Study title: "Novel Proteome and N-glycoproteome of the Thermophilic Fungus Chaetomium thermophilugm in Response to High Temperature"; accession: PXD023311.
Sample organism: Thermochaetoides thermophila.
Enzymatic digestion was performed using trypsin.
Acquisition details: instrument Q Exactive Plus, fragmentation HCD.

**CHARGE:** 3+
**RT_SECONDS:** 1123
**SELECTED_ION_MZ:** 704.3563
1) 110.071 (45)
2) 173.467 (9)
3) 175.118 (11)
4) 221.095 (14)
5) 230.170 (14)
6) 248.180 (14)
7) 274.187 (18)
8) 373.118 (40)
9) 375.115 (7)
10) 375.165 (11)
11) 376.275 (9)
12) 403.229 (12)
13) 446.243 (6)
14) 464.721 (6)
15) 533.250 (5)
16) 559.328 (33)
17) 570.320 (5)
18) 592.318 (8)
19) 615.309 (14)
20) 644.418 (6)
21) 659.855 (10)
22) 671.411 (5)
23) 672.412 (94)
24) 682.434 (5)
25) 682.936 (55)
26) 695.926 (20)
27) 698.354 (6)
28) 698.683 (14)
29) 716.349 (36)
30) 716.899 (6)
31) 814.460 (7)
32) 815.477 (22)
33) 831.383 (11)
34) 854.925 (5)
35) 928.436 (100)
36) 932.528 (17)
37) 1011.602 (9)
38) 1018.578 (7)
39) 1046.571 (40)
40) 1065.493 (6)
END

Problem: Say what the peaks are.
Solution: 110.071 is imm H; 175.118 is y1; 230.170 is whole tag; 274.187 is y2; 375.165 is PYN internal; 403.229 is y3; 446.243 is b2; 464.721 is y8^2; 533.250 is y9^2; 559.328 is b3; 592.318 is b8^2; 615.309 is y5; 644.418 is a4; 672.412 is b4; 698.354 is b10^2; 698.683 is parent-NH3^3; 716.349 is y6; 831.383 is y7; 854.925 is b13^2; 928.436 is y8; 932.528 is b6; 1018.578 is a7; 1046.571 is b7; 1065.493 is y9

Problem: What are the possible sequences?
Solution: [+229.1629]-DTLLPYNHPDTPDEVR 0.99

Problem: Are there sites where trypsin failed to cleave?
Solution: The peptide contains none.

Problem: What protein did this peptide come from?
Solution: D-isomer specific 2-hydroxyacid dehydrogenase NAD-binding domain-containing protein (CTHT_0073900, G0SHZ2, Chaetomium thermophilum), residues 35 to 50.

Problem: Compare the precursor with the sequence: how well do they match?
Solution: Calc. m/z 704.3584, error -3.0 ppm.